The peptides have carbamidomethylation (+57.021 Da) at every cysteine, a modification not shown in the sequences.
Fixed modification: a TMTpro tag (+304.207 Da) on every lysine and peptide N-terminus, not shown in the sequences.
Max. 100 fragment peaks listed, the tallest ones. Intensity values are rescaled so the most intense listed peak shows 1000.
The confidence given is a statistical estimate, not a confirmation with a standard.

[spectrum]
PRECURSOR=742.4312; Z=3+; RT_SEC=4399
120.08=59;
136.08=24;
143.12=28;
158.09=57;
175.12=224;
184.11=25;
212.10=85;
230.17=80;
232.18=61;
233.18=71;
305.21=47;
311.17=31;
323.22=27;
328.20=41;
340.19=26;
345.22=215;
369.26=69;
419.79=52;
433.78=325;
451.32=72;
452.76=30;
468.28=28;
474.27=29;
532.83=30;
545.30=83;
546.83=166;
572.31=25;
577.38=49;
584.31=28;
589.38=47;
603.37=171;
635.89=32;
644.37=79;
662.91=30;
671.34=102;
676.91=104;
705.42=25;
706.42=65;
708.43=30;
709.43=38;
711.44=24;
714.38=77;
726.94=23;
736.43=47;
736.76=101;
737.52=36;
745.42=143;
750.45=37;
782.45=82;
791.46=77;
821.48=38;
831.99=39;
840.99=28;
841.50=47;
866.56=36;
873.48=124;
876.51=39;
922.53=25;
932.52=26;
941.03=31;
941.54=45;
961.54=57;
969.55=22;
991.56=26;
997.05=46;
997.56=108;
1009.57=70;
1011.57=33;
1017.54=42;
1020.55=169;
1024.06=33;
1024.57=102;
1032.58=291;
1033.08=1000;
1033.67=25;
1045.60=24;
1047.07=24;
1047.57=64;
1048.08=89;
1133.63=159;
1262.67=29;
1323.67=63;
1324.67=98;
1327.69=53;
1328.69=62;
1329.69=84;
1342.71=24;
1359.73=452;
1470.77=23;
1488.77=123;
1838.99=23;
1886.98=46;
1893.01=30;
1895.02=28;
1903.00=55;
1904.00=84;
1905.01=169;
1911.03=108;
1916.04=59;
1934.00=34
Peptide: KEPELFQTVAEGLR
Confidence in the match: 99%
PTMs: only the fixed ones | Calculated monoisotopic mass: 2224.2713 Da | Backbone bonds with an ion: 13 of 13 | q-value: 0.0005 | From protein: EH domain-containing protein 1 (Ehd1, Q9WVK4) | Precursor neutral mass: 2224.272 Da
Marked peaks: 1359.73 -> y(12), 433.78 -> b(2)++, 175.12 -> y(1), 345.22 -> y(3), 603.37 -> b(5)++, 1020.55 -> y(9), 546.83 -> b(4)++, 1133.63 -> y(10), 745.42 -> y(7), 873.48 -> y(8), 1488.77 -> y(13), 676.91 -> b(6)++, 736.76 -> parent-NH3+++, 545.30 -> y(5), 782.45 -> b(8)-H2O++, 644.37 -> y(6), 791.46 -> b(8)++, 369.26 -> b(1)++, 120.08 -> immonium F, 158.09 -> y(1)-NH3, 305.21 -> cleaved tag, 841.50 -> b(9)++ iso1, 736.43 -> parent-H2O+++, 941.54 -> b(11)++ iso1, 328.20 -> y(3)-NH3, 876.51 -> b(10)++, 831.99 -> b(9)-H2O++, 866.56 -> b(2), 737.52 -> b(1), 941.03 -> b(11)++, 1262.67 -> y(11), 474.27 -> y(4), 840.99 -> b(9)++, 932.52 -> b(11)-NH3++, 340.19 -> internal PEL, 1470.77 -> y(13)-H2O, 969.55 -> b(12)++

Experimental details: Taxon: Mus musculus. Digest: trypsin. The peptide ions were fragmented by HCD.